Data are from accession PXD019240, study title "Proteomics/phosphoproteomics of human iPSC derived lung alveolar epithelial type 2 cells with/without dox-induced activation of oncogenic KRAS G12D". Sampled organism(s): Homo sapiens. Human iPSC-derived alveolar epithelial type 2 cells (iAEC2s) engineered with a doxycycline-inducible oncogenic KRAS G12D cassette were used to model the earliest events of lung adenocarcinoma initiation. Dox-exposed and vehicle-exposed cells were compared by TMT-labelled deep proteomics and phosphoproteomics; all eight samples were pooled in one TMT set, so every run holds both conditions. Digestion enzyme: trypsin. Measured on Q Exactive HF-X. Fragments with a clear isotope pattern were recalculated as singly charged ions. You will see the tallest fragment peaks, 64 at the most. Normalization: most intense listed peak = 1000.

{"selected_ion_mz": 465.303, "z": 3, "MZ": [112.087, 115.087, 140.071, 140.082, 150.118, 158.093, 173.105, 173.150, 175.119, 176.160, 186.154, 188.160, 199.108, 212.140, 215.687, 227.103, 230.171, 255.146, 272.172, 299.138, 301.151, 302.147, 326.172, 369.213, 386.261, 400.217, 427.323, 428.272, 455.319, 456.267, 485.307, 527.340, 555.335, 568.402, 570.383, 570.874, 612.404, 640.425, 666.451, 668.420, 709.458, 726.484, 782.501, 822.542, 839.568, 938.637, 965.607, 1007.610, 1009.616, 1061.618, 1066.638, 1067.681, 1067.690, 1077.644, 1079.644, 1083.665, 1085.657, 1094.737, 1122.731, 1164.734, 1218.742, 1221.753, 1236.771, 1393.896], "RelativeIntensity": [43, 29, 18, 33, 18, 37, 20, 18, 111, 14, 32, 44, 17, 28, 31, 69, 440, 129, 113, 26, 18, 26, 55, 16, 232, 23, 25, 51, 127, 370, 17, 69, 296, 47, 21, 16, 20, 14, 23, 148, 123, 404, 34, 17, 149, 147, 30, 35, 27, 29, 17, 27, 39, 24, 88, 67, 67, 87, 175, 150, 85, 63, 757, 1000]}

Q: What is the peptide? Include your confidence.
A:
#1 (tmt)-PEVLPK(tmt)PR (0.99)

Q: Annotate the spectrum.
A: 112.087 is imm. R-17, 158.093 is y1-17, 175.119 is y1, 230.171 is tag ion, 255.146 is y2-17, 272.172 is y2, 428.272 is a2, 456.267 is b2, 527.340 is a3, 555.335 is b3, 568.402 is internal-LPK(tmt), 612.404 is y3-17, 640.425 is a4, 668.420 is b4, 709.458 is y4-17, 726.484 is y4, 822.542 is y5-17, 839.568 is y5, 938.637 is y6, 1067.681 is y7, 1094.737 is a6, 1122.731 is b6, 1393.896 is parent

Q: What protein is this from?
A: Cytochrome c oxidase subunit 6C (COX6C, P09669), residues 3 to 10.

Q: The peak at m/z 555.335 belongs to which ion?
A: m/z 555.335 is assigned as b3, that is, the first 3 residues (PEV), charge 1+.